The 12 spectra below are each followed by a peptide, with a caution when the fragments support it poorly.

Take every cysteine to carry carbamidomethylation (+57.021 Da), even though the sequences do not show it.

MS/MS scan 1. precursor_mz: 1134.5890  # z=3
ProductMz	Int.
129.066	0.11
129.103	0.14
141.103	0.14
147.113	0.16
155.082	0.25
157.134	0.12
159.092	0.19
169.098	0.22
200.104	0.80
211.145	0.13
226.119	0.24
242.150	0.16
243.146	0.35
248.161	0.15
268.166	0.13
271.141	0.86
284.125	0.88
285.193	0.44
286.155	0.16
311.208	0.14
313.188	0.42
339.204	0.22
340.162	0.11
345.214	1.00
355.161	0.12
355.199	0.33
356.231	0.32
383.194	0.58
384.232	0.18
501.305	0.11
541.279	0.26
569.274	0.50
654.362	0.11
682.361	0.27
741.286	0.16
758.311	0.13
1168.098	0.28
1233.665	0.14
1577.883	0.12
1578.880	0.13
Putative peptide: AGAIAPADVWIPAGNTGMEPGKTSFFQALGVPTK via the M+2 peak
Certainty: probable
Modifications: none | Formula: C155H239N39O45S | Protein's organism: Neurospora crassa | Residues whose order the peaks leave open: A1-G2, A5-I11, P12-A13, G14-E19, P20-L29, G30-V31
Identified fragments: y1 +K at 147.113; y2 +T at 248.161; y3 +P at 345.214; y5 +GV at 501.305; y15 at 1577.883; y23(2+) at 1168.098; b2 +AG at 129.066; b3 +A at 200.104; b4 +I at 313.188; b13 at 1233.665; y1-18 at 129.103; y5-18(2+) at 242.150; a4 at 285.193; int(PAG) at 226.119; int(PAD) at 284.125; int(IPAG) at 339.204; int(PAGN) at 340.162; int(APAD) at 355.161; int(GVPT) at 355.199; int(PADV) at 383.194; int(PADVW) at 569.274; int(PADVWI) at 682.361; immonium W at 159.092; y15+i at 1578.880

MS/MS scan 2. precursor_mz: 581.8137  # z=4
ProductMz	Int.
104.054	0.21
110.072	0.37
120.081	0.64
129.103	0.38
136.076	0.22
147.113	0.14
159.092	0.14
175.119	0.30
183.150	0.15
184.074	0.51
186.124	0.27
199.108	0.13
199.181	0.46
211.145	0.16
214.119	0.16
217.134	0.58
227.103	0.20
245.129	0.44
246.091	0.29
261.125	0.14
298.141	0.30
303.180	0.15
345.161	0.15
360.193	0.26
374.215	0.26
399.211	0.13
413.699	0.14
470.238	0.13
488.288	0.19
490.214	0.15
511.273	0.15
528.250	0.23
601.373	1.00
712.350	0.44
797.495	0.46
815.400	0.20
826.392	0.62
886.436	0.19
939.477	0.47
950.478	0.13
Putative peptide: KPYVLPVPFMNVLNGGSHAGGR[Methyl]
Certainty: unlikely
Identified fragments: y3 +GGR[Methyl] at 303.180; y4 +A at 374.215; y5 +H at 511.273; y8 +GGS at 712.350; y9 +N at 826.392; y9(2+) at 413.699; y10 +L at 939.477; y10(2+) at 470.238; b4 at 488.288; b5 +L at 601.373; b7 +PV at 797.495; int(LP-28) at 183.150; int(NV-28) at 186.124; int(LP) at 211.145; int(NV) at 214.119; int(PF-28) at 217.134; int(PF) at 245.129; int(MN) at 246.091; int(PY) at 261.125; int(MNV) at 345.161; int(PYV) at 360.193; int(PFMN) at 490.214; immonium M at 104.054; immonium H at 110.072; immonium F at 120.081; immonium Y at 136.076

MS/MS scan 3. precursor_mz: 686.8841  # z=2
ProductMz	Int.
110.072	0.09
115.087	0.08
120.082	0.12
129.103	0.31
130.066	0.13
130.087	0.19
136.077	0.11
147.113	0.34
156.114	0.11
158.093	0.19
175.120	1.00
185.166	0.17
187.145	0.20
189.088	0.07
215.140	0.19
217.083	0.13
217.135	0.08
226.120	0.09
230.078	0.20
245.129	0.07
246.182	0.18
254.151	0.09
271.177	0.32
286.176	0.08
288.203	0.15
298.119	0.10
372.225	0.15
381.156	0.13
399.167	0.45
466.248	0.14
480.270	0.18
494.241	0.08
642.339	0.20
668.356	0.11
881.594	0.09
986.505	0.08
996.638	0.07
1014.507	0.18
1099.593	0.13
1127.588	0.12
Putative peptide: N[Deamidated]NFDLRPGVIVK
Certainty: likely
Alternatives: NN[Deamidated]FDLRPGVIVK (unlikely)
Same sequence; the site is what is uncertain.
Protein's organism: Neurospora crassa
Identified fragments (first sequence): y1 +K at 147.113; y2 +V at 246.182; y8 at 881.594; b2 +N[Deamidated]N at 230.078; b9 at 1014.507; b10 +I at 1127.588; y1-18 at 129.103; y1-17 at 130.087; a9 at 986.505; a10 at 1099.593; int(PGV) at 254.151; immonium F at 120.082

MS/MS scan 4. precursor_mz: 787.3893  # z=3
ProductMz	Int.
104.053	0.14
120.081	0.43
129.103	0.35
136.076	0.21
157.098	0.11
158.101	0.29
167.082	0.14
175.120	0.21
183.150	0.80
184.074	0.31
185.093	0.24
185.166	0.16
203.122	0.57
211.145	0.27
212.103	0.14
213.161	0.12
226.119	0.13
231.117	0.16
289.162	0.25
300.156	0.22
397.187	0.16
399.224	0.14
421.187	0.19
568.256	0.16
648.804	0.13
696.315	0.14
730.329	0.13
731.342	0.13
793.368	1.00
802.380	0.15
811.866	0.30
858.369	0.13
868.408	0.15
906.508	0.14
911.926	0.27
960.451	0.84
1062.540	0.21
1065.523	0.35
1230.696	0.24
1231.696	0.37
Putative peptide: MVPLPSIYYPDFIAANQENR plus a sodium ion in place of a proton (+21.982 Da), site not determined
Certainty: probable
Protein's organism: Neurospora crassa
Identified fragments: y1 +R at 175.120; y2 +N at 289.162; y6 at 731.342; y7 +A at 802.380; y9 +FI at 1062.540; y11(2+) +PD[Cation:Na] at 648.804; y12(2+) +Y at 730.329; y13(2+) +Y at 811.866; y14(2+) +I at 868.408; y15(2+) +S at 911.926; y16(2+) +P at 960.451; y18(2+) +PL at 1065.523; b2 +MV at 231.117; a2 at 203.122; int(PS-28) at 157.098; int(PS-18) at 167.082; int(PL-28) at 183.150; int(PS) at 185.093; int(PL) at 211.145; immonium M at 104.053; immonium F at 120.081; immonium Y at 136.076

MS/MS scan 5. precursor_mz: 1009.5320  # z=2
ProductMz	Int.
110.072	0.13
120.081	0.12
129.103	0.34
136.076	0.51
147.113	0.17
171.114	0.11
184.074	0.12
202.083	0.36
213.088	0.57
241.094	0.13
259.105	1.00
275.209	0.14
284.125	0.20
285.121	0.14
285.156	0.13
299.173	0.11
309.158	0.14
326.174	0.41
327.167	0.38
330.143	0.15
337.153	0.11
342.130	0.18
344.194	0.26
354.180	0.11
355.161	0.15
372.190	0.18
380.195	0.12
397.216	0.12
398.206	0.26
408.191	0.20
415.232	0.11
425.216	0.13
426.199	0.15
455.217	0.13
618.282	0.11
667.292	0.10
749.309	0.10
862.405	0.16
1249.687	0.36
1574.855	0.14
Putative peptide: SNGLAPDLPEDLYMLIKK via the M+1 peak
Certainty: probable
Modifications: none | Formula: C91H149N21O28S | Protein's organism: Neurospora crassa | Residues whose order the peaks leave open: S1-N2, P6-L8, P9-I16
Identified fragments: y1 +K at 147.113; y2 +K at 275.209; y10 at 1249.687; y13 +PDL at 1574.855; b2 +SN at 202.083; b3 +G at 259.105; b4 +L at 372.190; y1-18 at 129.103; b2-18 at 184.074; b3-18 at 241.094; b4-18 at 354.180; b4-17 at 355.161; b5-18 at 425.216; b5-17 at 426.199; a4 at 344.194; int(GL) at 171.114; int(PD) at 213.088; int(APD) at 284.125; int(NGL) at 285.156; int(PDL) at 326.174; int(PED) at 342.130; int(DLPE) at 455.217; int(PEDLY) at 618.282; int(PDLPED) at 667.292; immonium Y at 136.076

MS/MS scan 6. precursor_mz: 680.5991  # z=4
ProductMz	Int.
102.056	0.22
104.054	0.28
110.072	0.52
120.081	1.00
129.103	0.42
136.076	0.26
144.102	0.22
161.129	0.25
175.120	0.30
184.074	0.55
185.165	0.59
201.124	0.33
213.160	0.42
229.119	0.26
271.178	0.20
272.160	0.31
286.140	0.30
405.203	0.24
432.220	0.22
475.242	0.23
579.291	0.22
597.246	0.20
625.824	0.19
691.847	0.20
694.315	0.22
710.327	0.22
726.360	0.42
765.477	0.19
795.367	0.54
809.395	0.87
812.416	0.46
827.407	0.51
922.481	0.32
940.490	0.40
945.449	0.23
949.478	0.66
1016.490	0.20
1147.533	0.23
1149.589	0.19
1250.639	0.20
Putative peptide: KVPVLPMVPAGCGLDEFITFDQER via the M+1 peak
Certainty: possible
Identified fragments: y1 +R at 175.120; y3 +QE at 432.220; y5 +FD at 694.315; y6 +T at 795.367; b7 at 765.477; immonium E at 102.056; immonium M at 104.054; immonium F at 120.081

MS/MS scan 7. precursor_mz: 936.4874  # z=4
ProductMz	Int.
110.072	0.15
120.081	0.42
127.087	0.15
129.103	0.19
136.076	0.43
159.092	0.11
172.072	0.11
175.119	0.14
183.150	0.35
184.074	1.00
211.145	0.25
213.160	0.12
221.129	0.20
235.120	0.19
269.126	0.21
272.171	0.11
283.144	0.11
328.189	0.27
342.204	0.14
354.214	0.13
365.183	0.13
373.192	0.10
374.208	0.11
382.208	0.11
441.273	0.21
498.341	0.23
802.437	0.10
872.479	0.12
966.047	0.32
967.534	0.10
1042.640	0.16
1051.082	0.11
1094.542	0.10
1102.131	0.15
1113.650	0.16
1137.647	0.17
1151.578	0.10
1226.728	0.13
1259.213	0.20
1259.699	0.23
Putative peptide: GNPLYTFYDGPPFATGLPHYGHLLASTIKDIIPR via the M+1 peak
Certainty: probable
Modifications: none | Formula: C177H261N43O47 | Protein's organism: Neurospora crassa | Residues whose order the peaks leave open: G1-N2, Y5-P11, P12-T15, G16-L17, P18-L23, S26-D30
Identified fragments: y1 +R at 175.119; y2 +P at 272.171; y4 +II at 498.341; y9 at 1042.640; y10 +A at 1113.650; y11 +L at 1226.728; y17(2+) at 966.047; y19(2+) +GL at 1051.082; y23(2+) at 1259.213; b2 +GN at 172.072; b3 +P at 269.126; b4 +L at 382.208; b4-17 at 365.183; a4 at 354.214; int(DII) at 342.204; int(PLY) at 374.208; immonium H at 110.072; immonium F at 120.081; immonium Y at 136.076

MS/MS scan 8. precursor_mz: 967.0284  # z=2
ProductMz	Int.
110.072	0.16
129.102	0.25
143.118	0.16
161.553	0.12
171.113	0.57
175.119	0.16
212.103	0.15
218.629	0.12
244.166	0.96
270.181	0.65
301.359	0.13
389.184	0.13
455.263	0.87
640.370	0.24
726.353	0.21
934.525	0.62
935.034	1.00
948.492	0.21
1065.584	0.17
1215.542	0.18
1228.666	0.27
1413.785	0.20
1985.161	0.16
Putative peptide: AVVLM[Oxidation]SHLGRPDGKPNPK via the M+1 peak
Certainty: probable
Modifications: oxidation on M5 | Formula: C84H142N26O24S | Protein's organism: Neurospora crassa | Residues whose order the peaks leave open: A1-V2, L4-L8, G9-D12, G13-K14, P15-N16, P17-K18
Identified fragments: y2 +PK at 244.166; y4 +PN at 455.263; y6 +GK at 640.370; y10 at 1065.584; b2 +AV at 171.113; b3 +V at 270.181; y1-18 at 129.102; a2 at 143.118; parent-64(2+) at 934.525; int(PN) at 212.103; immonium H at 110.072; parent-64(2+)+i at 935.034

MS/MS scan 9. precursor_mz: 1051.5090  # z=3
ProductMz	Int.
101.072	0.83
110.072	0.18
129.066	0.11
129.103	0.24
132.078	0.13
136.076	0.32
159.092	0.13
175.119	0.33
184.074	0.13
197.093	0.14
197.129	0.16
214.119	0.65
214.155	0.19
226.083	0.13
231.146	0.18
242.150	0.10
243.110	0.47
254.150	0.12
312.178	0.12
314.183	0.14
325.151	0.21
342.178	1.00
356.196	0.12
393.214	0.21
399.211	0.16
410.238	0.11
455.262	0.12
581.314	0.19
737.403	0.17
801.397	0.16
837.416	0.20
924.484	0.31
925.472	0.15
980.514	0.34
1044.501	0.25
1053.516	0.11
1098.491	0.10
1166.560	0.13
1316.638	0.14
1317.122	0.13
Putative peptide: VNQIGTLTESIQAAKDSYADGWGVM[Oxidation]VSHR via the M+3 peak
Certainty: likely
Alternatives: VNQIGTLTESIQ[Deamidated]AAKDSYADGWGVM[Oxidation]VSHR via the M+2 peak (unlikely)
A deamidated peptide is hard to tell from a heavier isotope of the unmodified one.
Protein's organism: Neurospora crassa
Identified fragments (first sequence): y1 +R at 175.119; y2 +H at 312.178; y3 +S at 399.211; y7 at 801.397; y9 +GW at 1044.501; b2 +VN at 214.119; b3 +Q at 342.178; b4 +I at 455.262; b20(2+) at 1053.516; y5-64 at 581.314; y7-64 at 737.403; b2-17 at 197.093; b3-17 at 325.151; b22-17(2+) at 1166.560; a3 at 314.183; int(QI-28) at 214.155; int(QI) at 242.150; int(NQ) at 243.110; int(NQI) at 356.196; immonium Q at 101.072; immonium H at 110.072; immonium Y at 136.076; immonium W at 159.092

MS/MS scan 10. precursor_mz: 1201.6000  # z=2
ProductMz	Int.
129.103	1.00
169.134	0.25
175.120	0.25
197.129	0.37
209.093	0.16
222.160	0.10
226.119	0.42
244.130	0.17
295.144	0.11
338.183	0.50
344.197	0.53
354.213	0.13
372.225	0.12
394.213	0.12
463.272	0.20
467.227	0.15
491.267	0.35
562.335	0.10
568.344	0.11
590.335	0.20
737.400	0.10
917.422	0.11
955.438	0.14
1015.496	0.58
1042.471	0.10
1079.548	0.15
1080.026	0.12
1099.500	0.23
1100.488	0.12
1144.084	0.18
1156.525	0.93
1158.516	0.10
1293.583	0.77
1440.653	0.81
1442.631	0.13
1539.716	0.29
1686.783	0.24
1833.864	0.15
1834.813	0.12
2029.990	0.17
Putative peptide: DKKPVFFVFHGGSGSSKEEYR via the M+1 peak
Certainty: confident
Modifications: none | Formula: C110H161N29O32 | Protein's organism: Neurospora crassa | Residues whose order the peaks leave open: D1-K2, P4-V5, G14-E18
Identified fragments: y1 +R at 175.120; y2 +Y at 338.183; y3 +E at 467.227; y8 at 955.438; y9 +S at 1042.471; y10 +G at 1099.500; y11 +G at 1156.525; y12 +H at 1293.583; y13 +F at 1440.653; y14 +V at 1539.716; y15 +F at 1686.783; y16 +F at 1833.864; y16(2+) at 917.422; y18 +PV at 2029.990; y18(2+) at 1015.496; y19(2+) +K at 1079.548; b2 +DK at 244.130; b3 +K at 372.225; b5 +PV at 568.344; b2-18 at 226.119; b3-18 at 354.213; int(PV-28) at 169.134; int(PV) at 197.129; int(FF) at 295.144; int(PVF) at 344.197; int(VFF) at 394.213; int(PVFF) at 491.267; int(PVFFV) at 590.335; int(PVFFVF) at 737.400

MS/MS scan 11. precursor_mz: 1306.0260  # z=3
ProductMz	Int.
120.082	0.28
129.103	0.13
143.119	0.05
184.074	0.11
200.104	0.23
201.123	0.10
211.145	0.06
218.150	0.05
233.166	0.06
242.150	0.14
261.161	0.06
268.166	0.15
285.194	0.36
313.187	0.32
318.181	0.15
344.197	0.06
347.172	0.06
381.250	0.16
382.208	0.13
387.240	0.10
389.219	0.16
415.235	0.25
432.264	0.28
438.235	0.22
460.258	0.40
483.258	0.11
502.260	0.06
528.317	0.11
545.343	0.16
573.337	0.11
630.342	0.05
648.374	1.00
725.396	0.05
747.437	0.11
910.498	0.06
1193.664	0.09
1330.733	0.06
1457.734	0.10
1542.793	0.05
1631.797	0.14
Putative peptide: AAGLFISTAGLGGGQ[Deamidated]ESTAIAAMSTLAHHGIIYVPLGYAK
Certainty: possible
Alternatives: AAGLFISTAGLGGGQESTAIAAMSTLAHHGIIYVPLGYAK via the M+1 peak (unlikely)
A deamidated peptide is hard to tell from a heavier isotope of the unmodified one.
Identified fragments (first sequence): y2 +AK at 218.150; y4 +GY at 438.235; y6 +PL at 648.374; y7 +V at 747.437; y8 +Y at 910.498; y12 at 1330.733; y29(2+) at 1457.734; y31(2+) +GL at 1542.793; b3 +AAG at 200.104; b4 +L at 313.187; b5 +F at 460.258; b6 +I at 573.337; y1-18 at 129.103; y2-17 at 201.123; a4 at 285.194; a6 at 545.343; int(PL) at 211.145; int(LF-28) at 233.166; int(AGL) at 242.150; int(LF) at 261.161; int(PLG) at 268.166; int(GLF) at 318.181; int(AGLF) at 389.219; immonium F at 120.082

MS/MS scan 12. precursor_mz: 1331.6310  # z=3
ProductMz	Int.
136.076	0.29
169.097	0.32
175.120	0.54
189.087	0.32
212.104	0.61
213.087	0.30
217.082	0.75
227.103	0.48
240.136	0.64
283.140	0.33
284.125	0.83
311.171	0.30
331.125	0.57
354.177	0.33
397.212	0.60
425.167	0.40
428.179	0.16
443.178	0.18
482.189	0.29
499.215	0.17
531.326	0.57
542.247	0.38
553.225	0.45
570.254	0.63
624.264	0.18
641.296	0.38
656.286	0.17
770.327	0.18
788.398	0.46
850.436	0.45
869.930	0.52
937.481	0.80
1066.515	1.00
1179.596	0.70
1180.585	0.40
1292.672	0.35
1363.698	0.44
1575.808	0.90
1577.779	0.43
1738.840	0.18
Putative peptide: SENPAAAEGGWLSDINPESEVVYPDALIESGFDEVKR via the M+2 peak
Certainty: likely
Alternatives: SENPAAAEGGWLSDIN[Deamidated]PESEVVYPDALIESGFDEVKR via the M+1 peak (unlikely)
A deamidated peptide is hard to tell from a heavier isotope of the unmodified one.
Protein's organism: Neurospora crassa
Identified fragments (first sequence): y1 +R at 175.120; y4 +EVK at 531.326; y6(2+) +FD at 397.212; y7 +G at 850.436; y8 +S at 937.481; y9 +E at 1066.515; y10 +I at 1179.596; y11 +L at 1292.672; y12 +A at 1363.698; y14 +PD at 1575.808; y14(2+) at 788.398; y15 +Y at 1738.840; y15(2+) at 869.930; b2 +SE at 217.082; b3 +N at 331.125; b4 +P at 428.179; b5 +A at 499.215; b6 +A at 570.254; b7 +A at 641.296; b8 +E at 770.327; b5-17 at 482.189; b6-17 at 553.225; b7-17 at 624.264; a2 at 189.087; int(PA) at 169.097; int(NP) at 212.104; int(PD) at 213.087; int(PE) at 227.103; int(PAA) at 240.136; int(NPA) at 283.140; int(PDA) at 284.125; int(PAAA) at 311.171; int(NPAA) at 354.177; int(PESE) at 443.178; int(PESEV) at 542.247; immonium Y at 136.076

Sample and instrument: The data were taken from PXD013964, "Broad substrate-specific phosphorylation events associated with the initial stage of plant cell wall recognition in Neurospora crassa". The analysed material came from Neurospora crassa. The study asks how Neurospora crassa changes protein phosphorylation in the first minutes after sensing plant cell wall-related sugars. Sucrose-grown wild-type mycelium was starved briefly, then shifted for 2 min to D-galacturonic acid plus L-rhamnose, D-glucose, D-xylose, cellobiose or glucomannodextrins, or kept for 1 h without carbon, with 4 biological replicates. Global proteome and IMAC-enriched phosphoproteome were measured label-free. Conditions of this sample: strain: FGSC 2489; genotype: wild type; medium: Vogel's salts, pre-grown on 2% sucrose; treatment: D-xylose; dose: 2 mM; time: 2 minute. Digestion protease: trypsin. The data come from Q Exactive.